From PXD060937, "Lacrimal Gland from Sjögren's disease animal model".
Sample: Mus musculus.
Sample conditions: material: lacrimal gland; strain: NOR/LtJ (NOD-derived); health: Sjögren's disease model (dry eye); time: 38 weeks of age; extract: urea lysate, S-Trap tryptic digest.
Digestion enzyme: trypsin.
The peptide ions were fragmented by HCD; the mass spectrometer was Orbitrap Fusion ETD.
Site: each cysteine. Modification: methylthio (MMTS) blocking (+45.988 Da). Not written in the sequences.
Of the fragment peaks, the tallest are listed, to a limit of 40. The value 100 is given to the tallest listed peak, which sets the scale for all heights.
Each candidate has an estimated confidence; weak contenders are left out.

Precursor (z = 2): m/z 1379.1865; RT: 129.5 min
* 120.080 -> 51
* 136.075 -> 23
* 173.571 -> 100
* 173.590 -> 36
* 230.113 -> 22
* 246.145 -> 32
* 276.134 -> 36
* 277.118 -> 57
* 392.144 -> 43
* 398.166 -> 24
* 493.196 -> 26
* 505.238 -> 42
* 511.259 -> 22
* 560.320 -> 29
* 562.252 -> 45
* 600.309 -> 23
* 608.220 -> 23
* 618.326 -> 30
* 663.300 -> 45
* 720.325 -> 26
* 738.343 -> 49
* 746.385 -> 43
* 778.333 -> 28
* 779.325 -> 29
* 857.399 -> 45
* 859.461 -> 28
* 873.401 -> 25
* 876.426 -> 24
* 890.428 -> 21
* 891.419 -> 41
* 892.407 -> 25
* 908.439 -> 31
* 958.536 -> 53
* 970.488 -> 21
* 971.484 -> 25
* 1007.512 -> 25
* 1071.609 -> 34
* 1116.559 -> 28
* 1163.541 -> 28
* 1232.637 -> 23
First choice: FQSAAIGALQEASEAYLVGLFEDTNL, probability 90%
Modified residues: none
Monoisotopic mass: 2756.3545 Da
Precursor error: +1.4 ppm
Termini: one end was not made by the enzyme
Explained peaks:
- 120.080: immonium F
- 136.075: immonium Y
- 230.113: internal SAA
- 246.145: y_2
- 276.134: b_2
- 277.118: internal FE
- 392.144: internal FED
- 493.196: internal FEDT
- 505.238: b_5
- 600.309: b_6-H2O
- 618.326: b_6
- 720.325: y_6-H2O
- 738.343: y_6
- 746.385: b_8
- 859.461: b_9
- 890.428: y_8-H2O
- 891.419: y_8-NH3
- 908.439: y_8
- 970.488: b_10-NH3
- 971.484: b_10-NH3 isotope
- 1007.512: y_9
- 1116.559: b_11